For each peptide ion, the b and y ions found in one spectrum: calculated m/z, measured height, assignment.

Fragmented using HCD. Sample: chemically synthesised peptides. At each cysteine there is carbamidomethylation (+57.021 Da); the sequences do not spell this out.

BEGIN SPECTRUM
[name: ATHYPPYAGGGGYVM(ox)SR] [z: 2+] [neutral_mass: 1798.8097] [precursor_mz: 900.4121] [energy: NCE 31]
310.151;100 <b3>
409.186;1 <y3>
473.214;39 <b4>
508.255;1 <y4>
570.267;2 <b5>
615.782;7 <y12++>
664.309;96 <y13++>
745.840;2 <y14++>
814.370;2 <y15++>
899.404;12 <y9>
901.420;2 <b8>
970.441;7 <y10>
1133.504;4 <y11>
1230.557;14 <y12>
1327.610;82 <y13>
1490.673;8 <y14>
END SPECTRUM

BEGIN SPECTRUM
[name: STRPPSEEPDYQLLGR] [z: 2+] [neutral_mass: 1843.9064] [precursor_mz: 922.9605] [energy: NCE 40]
175.119;48 <y1>
189.087;16 <b2>
232.140;15 <y2>
345.188;75 <b3>
345.224;5 <y3>
458.309;7 <y4>
548.749;6 <b10++>
586.367;6 <y5>
630.281;6 <b11++>
749.430;100 <y6>
750.870;27 <y13++>
755.368;16 <b7>
884.411;38 <b8>
961.510;50 <y8>
1090.553;12 <y9>
1096.491;58 <b10>
1306.627;14 <y11>
1403.680;23 <y12>
1500.733;29 <y13>
END SPECTRUM

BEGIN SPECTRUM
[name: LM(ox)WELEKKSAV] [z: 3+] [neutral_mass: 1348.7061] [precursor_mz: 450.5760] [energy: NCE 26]
118.086;11 <y1>
189.123;3 <y2>
261.127;14 <b2>
266.676;3 <y5++>
387.740;10 <y7++>
404.250;5 <y4>
447.206;2 <b3>
452.261;5 <y8++>
532.345;9 <y5>
537.786;2 <b8++>
545.301;100 <y9++>
576.249;6 <b4>
616.821;3 <b10++>
618.818;97 <y10++>
661.388;8 <y6>
774.472;14 <y7>
903.515;8 <y8>
END SPECTRUM